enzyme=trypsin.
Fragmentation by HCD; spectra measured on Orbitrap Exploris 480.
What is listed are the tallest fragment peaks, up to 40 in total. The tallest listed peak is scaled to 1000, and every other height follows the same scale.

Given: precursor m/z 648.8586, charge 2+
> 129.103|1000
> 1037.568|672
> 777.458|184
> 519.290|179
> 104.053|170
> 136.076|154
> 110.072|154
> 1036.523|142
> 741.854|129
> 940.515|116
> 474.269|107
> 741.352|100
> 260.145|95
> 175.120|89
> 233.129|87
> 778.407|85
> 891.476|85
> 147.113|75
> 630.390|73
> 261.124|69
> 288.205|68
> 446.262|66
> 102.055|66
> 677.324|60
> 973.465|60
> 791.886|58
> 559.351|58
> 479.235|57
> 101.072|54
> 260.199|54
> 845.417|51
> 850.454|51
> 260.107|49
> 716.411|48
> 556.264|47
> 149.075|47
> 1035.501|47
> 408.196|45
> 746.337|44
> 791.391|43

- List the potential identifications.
  MKPYFALGELK
ID confidence: 99%
Other contenders: none

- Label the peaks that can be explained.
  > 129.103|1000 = y1-H2O
> 1037.568|672 = y9
> 777.458|184 = y7
> 519.290|179 = y9²⁺
> 104.053|170 = M immonium
> 136.076|154 = Y immonium
> 110.072|154 = unknown
> 1036.523|142 = unknown
> 741.854|129 = unknown
> 940.515|116 = y8
> 474.269|107 = unknown
> 741.352|100 = unknown
> 260.145|95 = b2
> 175.120|89 = unknown
> 233.129|87 = unknown
> 778.407|85 = unknown
> 891.476|85 = unknown
> 147.113|75 = y1
> 630.390|73 = y6
> 261.124|69 = unknown
> 288.205|68 = unknown
> 446.262|66 = y4
> 102.055|66 = E immonium
> 677.324|60 = unknown
> 973.465|60 = unknown
> 791.886|58 = unknown
> 559.351|58 = y5
> 479.235|57 = int PYFA
> 101.072|54 = unknown
> 260.199|54 = y2
> 845.417|51 = unknown
> 850.454|51 = unknown
> 260.107|49 = unknown
> 716.411|48 = unknown
> 556.264|47 = unknown
> 149.075|47 = unknown
> 1035.501|47 = unknown
> 408.196|45 = int PYF
> 746.337|44 = unknown
> 791.391|43 = unknown

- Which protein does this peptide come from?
  Ketoisovalerate oxidoreductase subunit VorA (DEACI_0622, A0A8S0XAK0), residues 231 to 241.